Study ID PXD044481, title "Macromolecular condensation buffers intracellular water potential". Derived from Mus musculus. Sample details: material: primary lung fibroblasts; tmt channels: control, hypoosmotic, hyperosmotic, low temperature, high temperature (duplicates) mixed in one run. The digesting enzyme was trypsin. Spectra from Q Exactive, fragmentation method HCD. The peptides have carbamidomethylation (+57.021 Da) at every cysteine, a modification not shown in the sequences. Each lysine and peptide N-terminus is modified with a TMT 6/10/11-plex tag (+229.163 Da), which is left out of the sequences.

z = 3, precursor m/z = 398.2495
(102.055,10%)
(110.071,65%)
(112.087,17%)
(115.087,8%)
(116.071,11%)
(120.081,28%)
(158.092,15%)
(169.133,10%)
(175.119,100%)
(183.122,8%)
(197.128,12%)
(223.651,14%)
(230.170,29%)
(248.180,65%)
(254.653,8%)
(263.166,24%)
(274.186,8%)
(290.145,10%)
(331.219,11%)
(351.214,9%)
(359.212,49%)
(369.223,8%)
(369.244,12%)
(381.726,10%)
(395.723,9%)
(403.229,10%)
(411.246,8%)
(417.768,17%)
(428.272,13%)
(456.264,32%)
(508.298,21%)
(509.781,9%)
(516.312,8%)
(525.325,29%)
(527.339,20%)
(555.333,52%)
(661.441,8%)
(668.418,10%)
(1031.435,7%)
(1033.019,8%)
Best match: EPVLPPRR [99%]
Molecular formula: C51[13C]4H94N15[15N]O13 | Precursor error: -2.0 ppm | Share of listed intensity explained: 63% | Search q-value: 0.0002 | Measured neutral mass: 1191.727 Da | Order taken from the database: none
What each peak is:
175.119,y1
331.219,y2
428.272,y3
525.325,y4
263.166,y4^2
369.244,y6^2
417.768,y7^2
359.212,b1
456.264,b2
555.333,b3
668.418,b4
158.092,y1-NH3
411.246,y3-NH3
508.298,y4-NH3
254.653,y4-NH3^2
527.339,a3
169.133,int(PV-CO)
197.128,int(PV)
351.214,int(PPR)
102.055,imm(E)
112.087,imm(R-NH3)
230.170,whole tag